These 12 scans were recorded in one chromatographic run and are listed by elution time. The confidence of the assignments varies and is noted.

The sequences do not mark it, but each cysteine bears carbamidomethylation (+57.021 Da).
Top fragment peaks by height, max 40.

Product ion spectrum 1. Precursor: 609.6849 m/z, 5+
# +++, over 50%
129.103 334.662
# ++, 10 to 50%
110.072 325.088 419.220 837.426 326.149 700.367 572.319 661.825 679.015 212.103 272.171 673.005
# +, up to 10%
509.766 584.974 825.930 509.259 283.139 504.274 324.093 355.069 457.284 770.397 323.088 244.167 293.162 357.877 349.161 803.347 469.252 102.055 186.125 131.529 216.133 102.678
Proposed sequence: KCS(+79.97)PGSPTDPNATLSKDEAAVHQDGKPR picked at isotope +1
Est. probability: 40%
Alternative assignments: KCSPGS(+79.97)PTDPNATLSKDEAAVHQDGKPR picked at isotope +1 (confidence 40%)
Assigned peaks under the best match: 110.072: H immonium, 419.220: y7 2+, 837.426: y7, 700.367: y6, 572.319: y5, 661.825: y12 2+, 272.171: y2, 825.930: y15 2+, 283.139: int(PNA), 504.274: y9 2+, 457.284: y4, 102.055: E immonium

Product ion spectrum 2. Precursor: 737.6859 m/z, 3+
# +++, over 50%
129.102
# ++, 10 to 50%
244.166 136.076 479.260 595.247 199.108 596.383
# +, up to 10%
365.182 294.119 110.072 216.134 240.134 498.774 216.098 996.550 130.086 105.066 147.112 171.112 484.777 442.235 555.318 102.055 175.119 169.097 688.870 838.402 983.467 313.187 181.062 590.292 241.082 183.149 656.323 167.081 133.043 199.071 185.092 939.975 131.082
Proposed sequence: SKSERPPTILM(+15.99)TEEPSS(+79.97)PK picked at isotope +1
Est. probability: 75%
Alternative assignments: SKSERPPTILM(+15.99)TEEPS(+79.97)SPK picked at isotope +1 (confidence 15%)
Assigned peaks under the best match: 129.102: y1-H2O, 244.166: y2, 595.247: y5, 199.108: b2-NH3, 216.134: b2, 498.774: b9 2+, 996.550: b9, 130.086: y1-NH3, 147.112: y1, 442.235: b8 2+, 555.318: b10 2+, 102.055: E immonium, 313.187: y3-H3PO4

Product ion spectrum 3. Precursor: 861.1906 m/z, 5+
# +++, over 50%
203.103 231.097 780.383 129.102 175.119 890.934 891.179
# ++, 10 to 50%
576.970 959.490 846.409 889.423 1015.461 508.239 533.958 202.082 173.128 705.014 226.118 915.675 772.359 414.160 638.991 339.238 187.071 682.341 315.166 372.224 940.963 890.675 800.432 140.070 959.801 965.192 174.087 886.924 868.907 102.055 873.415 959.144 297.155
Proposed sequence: TENS(+79.97)LANENQQPIKS(+79.97)EPESEGEEPKRPPGICERPHR picked at isotope +2
Est. probability: 20%
Alternative assignments: TENS(+79.97)LANENQQPIKSEPES(+79.97)EGEEPKRPPGICERPHR picked at isotope +2 (confidence 15%); TENSLANENQQPIKS(+79.97)EPES(+79.97)EGEEPKRPPGICERPHR picked at isotope +2 (confidence 15%)
Assigned peaks under the best match: 203.103: a2, 231.097: b2, 175.119: y1, 576.970: y14 3+, 533.958: y13 3+, 414.160: b4-H3PO4, 638.991: y16 3+, 339.238: int(PIK), 800.432: y13 2+, 102.055: E immonium

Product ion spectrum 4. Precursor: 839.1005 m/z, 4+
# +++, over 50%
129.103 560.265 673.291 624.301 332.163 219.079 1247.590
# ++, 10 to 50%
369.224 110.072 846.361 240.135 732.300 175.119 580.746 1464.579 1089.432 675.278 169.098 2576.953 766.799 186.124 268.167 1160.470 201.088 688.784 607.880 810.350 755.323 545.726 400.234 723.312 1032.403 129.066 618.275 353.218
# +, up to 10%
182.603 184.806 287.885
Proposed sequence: KGS(+79.97)TFRPM(+15.99)DTDAEEAGVSTDAGGHYDCPQR picked at isotope +2
Est. probability: 55%
Alternative assignments: KGSTFRPM(+15.99)DT(+79.97)DAEEAGVSTDAGGHYDCPQR picked at isotope +2 (confidence 15%); KGST(+79.97)FRPM(+15.99)DTDAEEAGVSTDAGGHYDCPQR picked at isotope +2 (confidence 15%)
Assigned peaks under the best match: 560.265: y4, 219.079: b4-NH3 2+, 110.072: H immonium, 846.361: b16-H3PO4 2+, 732.300: y13 2+, 175.119: y1, 580.746: y10 2+, 1089.432: y9, 675.278: y5, 169.098: b2-NH3, 766.799: b13 2+, 186.124: b2, 1160.470: y10, 201.088: int(AE), 688.784: y12 2+, 810.350: y15 2+, 400.234: y3, 129.066: int(AG)

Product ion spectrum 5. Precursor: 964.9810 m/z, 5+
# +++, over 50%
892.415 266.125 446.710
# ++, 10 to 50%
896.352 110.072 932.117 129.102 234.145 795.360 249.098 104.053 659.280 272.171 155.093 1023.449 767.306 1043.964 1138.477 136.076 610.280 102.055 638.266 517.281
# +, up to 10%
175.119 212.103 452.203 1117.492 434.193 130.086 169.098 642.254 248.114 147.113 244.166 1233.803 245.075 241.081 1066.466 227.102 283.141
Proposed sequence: HQWGEEEPNS(+79.97)QMEKDHNSEDEDEDKYADDIDMPGQNFDSK picked at isotope +2
Est. probability: 50%
Alternative assignments: HQWGEEEPNSQMEKDHNS(+79.97)EDEDEDKYADDIDMPGQNFDSK picked at isotope +2 (confidence 30%); HQWGEEEPNSQMEKDHNSEDEDEDKY(+79.97)ADDIDMPGQNFDSK picked at isotope +2 (confidence 5%)
Assigned peaks under the best match: 892.415: y8, 266.125: b2, 446.710: y8 2+, 896.352: b7, 110.072: H immonium, 129.102: y1-H2O, 234.145: y2, 795.360: y7, 249.098: b2-NH3, 104.053: M immonium, 659.280: int(PGQNFD), 1023.449: y9, 767.306: b6, 1138.477: y10, 136.076: Y immonium, 610.280: y5, 102.055: E immonium, 638.266: b5, 212.103: int(PN), 452.203: b3, 434.193: b3-H2O, 130.086: y1-NH3, 248.114: b2-H2O, 147.113: y1, 245.075: int(ED), 227.102: int(EP), 283.141: int(PGQ)

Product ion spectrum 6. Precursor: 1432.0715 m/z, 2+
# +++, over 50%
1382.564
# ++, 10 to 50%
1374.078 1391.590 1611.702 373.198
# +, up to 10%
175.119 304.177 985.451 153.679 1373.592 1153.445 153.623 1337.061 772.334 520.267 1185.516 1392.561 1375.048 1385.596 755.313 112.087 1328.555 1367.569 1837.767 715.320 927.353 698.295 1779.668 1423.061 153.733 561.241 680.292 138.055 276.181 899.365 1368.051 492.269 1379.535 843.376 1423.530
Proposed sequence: RFS(+79.97)FCCSPEPEAEAEAAAGPGPCER picked at isotope +1
Est. probability: 90%
Alternative assignments: RFSFCCS(+79.97)PEPEAEAEAAAGPGPCER picked at isotope +1 (confidence 10%)
Calculated monoisotopic mass: 2861.1245 Da
Assigned peaks under the best match: 1382.564: parent-H3PO4 2+, 1611.702: y16, 373.198: b3-H3PO4, 175.119: y1, 304.177: b2, 985.451: y10, 1153.445: b9-H3PO4, 772.334: y7, 520.267: b4-H3PO4, 1185.516: y12, 1385.596: y14, 755.313: y7-NH3, 112.087: R-NH3 immonium, 1837.767: y18, 715.320: y6, 927.353: b7-H3PO4, 698.295: y6-NH3, 1423.061: parent-NH3 2+, 561.241: y4, 680.292: b5-H3PO4, 276.181: a2, 1379.535: b11-H3PO4, 843.376: y8

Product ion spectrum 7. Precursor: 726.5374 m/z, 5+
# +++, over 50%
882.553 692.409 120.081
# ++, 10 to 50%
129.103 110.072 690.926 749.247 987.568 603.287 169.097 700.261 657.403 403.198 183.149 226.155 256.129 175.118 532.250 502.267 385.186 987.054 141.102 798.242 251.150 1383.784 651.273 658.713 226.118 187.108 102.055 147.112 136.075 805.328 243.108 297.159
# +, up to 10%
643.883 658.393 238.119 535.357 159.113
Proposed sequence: RHDSS(+79.97)GS(+79.97)GHS(+79.97)AFEPLVANGVPASFVPKPGSLKR
Est. probability: 15%
Alternative assignments: RHDS(+79.97)S(+79.97)GSGHS(+79.97)AFEPLVANGVPASFVPKPGSLKR (confidence 15%); RHDS(+79.97)SGS(+79.97)GHS(+79.97)AFEPLVANGVPASFVPKPGSLKR (confidence 15%); RHDS(+79.97)S(+79.97)GS(+79.97)GHSAFEPLVANGVPASFVPKPGSLKR (confidence 10%)
Assigned peaks under the best match: 882.553: y8, 692.409: y13 2+, 120.081: F immonium, 110.072: H immonium, 749.247: b13-H3PO4 2+, 169.097: int(PA), 657.403: y6, 403.198: int(PASF), 226.155: int(PK), 256.129: int(PAS), 175.118: y1, 502.267: int(PASFV), 141.102: int(PA-CO), 798.242: b13 2+, 102.055: E immonium, 805.328: b22 3+, 243.108: int(ANG), 643.883: y12 2+, 238.119: int(PAS-H2O)

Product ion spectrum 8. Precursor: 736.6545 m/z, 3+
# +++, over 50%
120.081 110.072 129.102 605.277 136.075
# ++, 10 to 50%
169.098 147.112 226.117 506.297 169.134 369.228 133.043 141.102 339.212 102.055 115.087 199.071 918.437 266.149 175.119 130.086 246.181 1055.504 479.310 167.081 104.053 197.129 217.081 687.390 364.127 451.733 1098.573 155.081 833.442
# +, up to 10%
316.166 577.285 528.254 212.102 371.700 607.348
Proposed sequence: ESMCSTPAFPVS(+79.97)PETPYVK picked at isotope +1
Est. probability: 85%
Calculated monoisotopic mass: 2205.9364 Da
Assigned peaks: 120.081: F immonium, 129.102: y1-H2O, 136.075: Y immonium, 147.112: y1, 506.297: y4, 133.043: C(cam) immonium, 102.055: a1, 199.071: b2-H2O, 130.086: y1-NH3, 246.181: y2, 104.053: M immonium, 217.081: b2, 364.127: int(PVS(+79.97)), 451.733: y8-H3PO4 2+, 1098.573: y10-H3PO4, 833.442: y7, 316.166: int(PAF), 607.348: y5

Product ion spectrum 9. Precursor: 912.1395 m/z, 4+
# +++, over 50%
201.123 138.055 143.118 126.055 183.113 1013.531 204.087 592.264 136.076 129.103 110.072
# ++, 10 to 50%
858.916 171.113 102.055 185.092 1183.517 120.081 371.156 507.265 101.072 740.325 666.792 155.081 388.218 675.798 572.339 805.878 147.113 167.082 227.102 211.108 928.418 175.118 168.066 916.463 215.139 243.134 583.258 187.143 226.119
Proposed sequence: no peptide assigned

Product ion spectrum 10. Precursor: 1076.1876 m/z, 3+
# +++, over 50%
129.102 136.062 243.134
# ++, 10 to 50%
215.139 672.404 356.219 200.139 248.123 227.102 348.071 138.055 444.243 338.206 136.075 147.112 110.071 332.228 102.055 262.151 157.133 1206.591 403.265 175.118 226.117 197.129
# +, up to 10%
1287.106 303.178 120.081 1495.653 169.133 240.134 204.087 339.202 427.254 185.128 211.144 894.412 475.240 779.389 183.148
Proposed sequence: ELLAKPIGPDDAIDALSSDFTCGS(+79.97)PTAAGKK picked at isotope +1
Est. probability: 75%
Alternative assignments: ELLAKPIGPDDAIDALSSDFT(+79.97)CGSPTAAGKK picked at isotope +1 (confidence 10%)
Assigned peaks under the best match: 129.102: y1-H2O, 243.134: b2, 215.139: a2, 672.404: y7, 356.219: b3, 338.206: b3-H2O, 147.112: y1, 332.228: y3, 102.055: a1, 1206.591: y12-H3PO4, 403.265: y4, 1287.106: y26-H3PO4 2+, 120.081: F immonium, 427.254: b4

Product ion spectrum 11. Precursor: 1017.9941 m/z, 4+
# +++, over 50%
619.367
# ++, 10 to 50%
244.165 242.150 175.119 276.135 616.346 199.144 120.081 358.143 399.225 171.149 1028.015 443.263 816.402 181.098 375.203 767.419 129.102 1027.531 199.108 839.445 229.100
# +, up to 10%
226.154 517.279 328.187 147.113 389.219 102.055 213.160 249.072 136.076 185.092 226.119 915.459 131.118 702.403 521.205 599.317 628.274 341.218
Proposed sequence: LQFQVPEGLCASSPTLTSPMEYPSPVNSLHT(+79.97)PPLHR picked at isotope +1
Est. probability: 70%
Alternative assignments: LQFQVPEGLCASSPTLTSPMEYPS(+79.97)PVNSLHTPPLHR picked at isotope +1 (confidence 10%); LQFQVPEGLCASSPTLTSPMEYPSPVNS(+79.97)LHTPPLHR picked at isotope +1 (confidence 5%)
Assigned peaks under the best match: 619.367: y5, 242.150: b2, 175.119: y1, 276.135: int(QF), 616.346: b5, 120.081: F immonium, 358.143: int(PME), 399.225: int(SPTL), 816.402: y14 2+, 181.098: int(PT-H2O), 375.203: int(FQV), 767.419: y14-H3PO4 2+, 199.108: int(PT), 229.100: int(PM), 517.279: b4, 389.219: b3, 102.055: E immonium, 136.076: Y immonium, 185.092: int(SP), 702.403: y6-H3PO4, 521.205: int(PMEY), 599.317: b5-NH3, 628.274: int(PEGLCA)

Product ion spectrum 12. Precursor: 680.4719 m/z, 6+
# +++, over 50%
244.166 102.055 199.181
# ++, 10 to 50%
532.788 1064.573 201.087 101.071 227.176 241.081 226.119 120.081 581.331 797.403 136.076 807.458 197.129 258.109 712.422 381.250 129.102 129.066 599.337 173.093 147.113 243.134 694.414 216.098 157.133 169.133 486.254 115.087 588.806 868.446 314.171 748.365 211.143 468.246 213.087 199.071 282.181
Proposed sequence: LLTAAELLLDYDT(+79.97)GS(+79.97)EEAEEGAESSQEPVAHTVSEPK picked at isotope +2
Est. probability: 15%
Alternative assignments: LLTAAELLLDYDTGS(+79.97)EEAEEGAESS(+79.97)QEPVAHTVSEPK picked at isotope +2 (confidence 15%); LLTAAELLLDY(+79.97)DTGS(+79.97)EEAEEGAESSQEPVAHTVSEPK picked at isotope +2 (confidence 15%); LLTAAELLLDYDTGS(+79.97)EEAEEGAES(+79.97)SQEPVAHTVSEPK picked at isotope +2 (confidence 10%)
Assigned peaks under the best match: 244.166: y2, 102.055: E immonium, 199.181: a2, 532.788: y10 2+, 1064.573: y10, 201.087: int(AE), 101.071: Q immonium, 227.176: b2, 581.331: b6-H2O, 797.403: y7, 136.076: Y immonium, 197.129: int(PV), 258.109: int(QE), 712.422: b7, 381.250: b4-H2O, 129.102: y1-H2O, 129.066: int(GA), 599.337: b6, 173.093: int(TA), 147.113: y1, 243.134: int(EL), 694.414: b7-H2O, 216.098: int(SQ), 169.133: int(PV-CO), 588.806: y11-NH3 2+, 868.446: y8, 314.171: int(AEL), 748.365: y14 2+

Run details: The origin of the sample is Homo sapiens. Sample details: health: multiple myeloma; strain: MM.1S; extract: phosphopeptide enrichment (Fe3+-IMAC). The protein sample was treated with trypsin for digestion. The peptide ions were fragmented by HCD; the mass spectrometer was Q Exactive Plus.